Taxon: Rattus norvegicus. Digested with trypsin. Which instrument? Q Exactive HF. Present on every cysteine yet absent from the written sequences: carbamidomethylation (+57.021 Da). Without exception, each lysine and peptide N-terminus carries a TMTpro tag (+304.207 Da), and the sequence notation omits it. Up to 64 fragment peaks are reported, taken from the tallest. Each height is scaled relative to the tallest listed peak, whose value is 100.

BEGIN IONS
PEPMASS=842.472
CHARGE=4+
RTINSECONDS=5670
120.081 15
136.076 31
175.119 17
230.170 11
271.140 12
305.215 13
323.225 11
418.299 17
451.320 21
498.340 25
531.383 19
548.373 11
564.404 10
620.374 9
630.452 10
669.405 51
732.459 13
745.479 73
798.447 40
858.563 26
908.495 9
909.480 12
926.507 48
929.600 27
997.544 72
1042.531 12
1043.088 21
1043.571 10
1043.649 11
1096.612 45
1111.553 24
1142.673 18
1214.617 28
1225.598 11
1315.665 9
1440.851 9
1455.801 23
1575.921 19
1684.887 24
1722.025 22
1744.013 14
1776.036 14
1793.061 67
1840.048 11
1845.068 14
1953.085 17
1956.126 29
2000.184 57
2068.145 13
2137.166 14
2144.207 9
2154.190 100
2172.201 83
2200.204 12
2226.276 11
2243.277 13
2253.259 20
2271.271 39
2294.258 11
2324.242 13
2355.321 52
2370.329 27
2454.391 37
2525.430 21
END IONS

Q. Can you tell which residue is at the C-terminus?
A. Arginine, i.e. R.

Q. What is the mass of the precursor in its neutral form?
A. In daltons, 3365.859, from (m/z − 1.00728) × 4.

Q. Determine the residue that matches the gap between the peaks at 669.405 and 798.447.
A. The gap comes to 129.042. The residue that fits is glutamate (E), residue mass 129.043.

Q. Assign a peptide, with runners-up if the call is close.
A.
  ILVDLANPSGRPALAYESVVAQEGNPILR, probability 99%

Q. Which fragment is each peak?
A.
136.076 imm(Y)
175.119 y1+
305.215 tag ion
418.299 b1+
498.340 y4+
531.383 b2+
630.452 b3+
669.405 y6+
745.479 b4+
798.447 y7+
858.563 b5+
908.495 y8-H2O+
909.480 y8-NH3+
926.507 y8+
929.600 b6+
997.544 y9+
1043.088 b17++
1043.649 b7+
1096.612 y10+
1440.851 b11+
1722.025 b14+
1776.036 b15-NH3+
1793.061 b15+
1956.126 b16+
2068.145 b17-NH3+
2144.207 a18+
2154.190 b18-H2O+
2172.201 b18+
2243.277 a19+
2253.259 b19-H2O+
2271.271 b19+
2324.242 y22+
2370.329 b20+

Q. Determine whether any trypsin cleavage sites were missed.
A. The peptide contains none.